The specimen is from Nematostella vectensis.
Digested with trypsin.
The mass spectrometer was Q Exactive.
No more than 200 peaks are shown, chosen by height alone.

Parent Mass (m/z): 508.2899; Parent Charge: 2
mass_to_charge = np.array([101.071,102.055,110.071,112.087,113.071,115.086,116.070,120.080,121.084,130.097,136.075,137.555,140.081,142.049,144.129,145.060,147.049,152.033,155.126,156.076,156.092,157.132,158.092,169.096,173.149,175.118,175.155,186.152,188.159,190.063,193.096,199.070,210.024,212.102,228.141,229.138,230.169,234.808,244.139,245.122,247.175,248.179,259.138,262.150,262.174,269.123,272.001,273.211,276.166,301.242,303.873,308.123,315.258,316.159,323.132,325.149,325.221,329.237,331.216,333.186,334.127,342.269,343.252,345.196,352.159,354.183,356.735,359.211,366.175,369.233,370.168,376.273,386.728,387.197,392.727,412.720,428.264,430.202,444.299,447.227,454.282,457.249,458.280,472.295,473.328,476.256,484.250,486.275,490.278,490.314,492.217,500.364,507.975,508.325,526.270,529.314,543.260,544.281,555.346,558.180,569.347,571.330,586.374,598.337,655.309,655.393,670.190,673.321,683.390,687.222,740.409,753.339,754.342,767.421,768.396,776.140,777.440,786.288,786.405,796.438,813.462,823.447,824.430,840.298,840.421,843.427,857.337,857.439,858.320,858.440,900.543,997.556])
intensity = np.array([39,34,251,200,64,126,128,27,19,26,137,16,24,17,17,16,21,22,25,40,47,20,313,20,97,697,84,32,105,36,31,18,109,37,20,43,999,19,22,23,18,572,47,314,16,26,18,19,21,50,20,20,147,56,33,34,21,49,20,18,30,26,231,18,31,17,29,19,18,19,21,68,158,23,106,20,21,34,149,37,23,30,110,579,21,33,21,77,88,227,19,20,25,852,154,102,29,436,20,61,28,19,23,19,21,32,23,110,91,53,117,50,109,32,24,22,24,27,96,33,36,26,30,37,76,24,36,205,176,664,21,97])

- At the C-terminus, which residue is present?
  It is arginine (R).

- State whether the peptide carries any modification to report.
  Yes, the peptide is modified: a TMT 6/10/11-plex tag on the N-terminus.

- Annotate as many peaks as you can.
  175.12 [y1+ +R] | 276.17 [y2+ +T] | 333.19 [y3+ +G] | 447.23 [y4+ +N] | 544.28 [y5+ +P] | 673.32 [y6+ +E] | 343.25 [b1+ +[TMT6plex]-L] | 472.30 [b2+ +E] | 569.35 [b3+ +P] | 683.39 [b4+ +N] | 740.41 [b5+ +G] | 158.09 [y1-NH3+] | 259.14 [y2-NH3+] | 316.16 [y3-NH3+] | 430.20 [y4-NH3+] | 526.27 [y5-H2O+] | 655.31 [y6-H2O+] | 454.28 [b2-H2O+] | 823.45 [b6-H2O+] | 824.43 [b6-NH3+] | 315.26 [a1+] | 444.30 [a2+] | 655.39 [a4+] | 269.12 [internal PNG] | 370.17 [internal PNGT] | 102.06 [E immonium] | 112.09 [R-NH3 immonium] | 230.17 [whole tag]

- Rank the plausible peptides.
  1. [TMT6plex]-LEPNGTR (99%)

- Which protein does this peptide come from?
  Nuclear pore protein (NEMVEDRAFT_v1g242660, A7S3U8), residues 579 to 585.

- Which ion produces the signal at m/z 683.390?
  The m/z 683.390 peak is b4+, meaning the first 4 residues (LEPN), charge 1+.

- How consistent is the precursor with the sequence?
  The theoretical value, m/z 508.2903, yields a relative error of -0.8 ppm.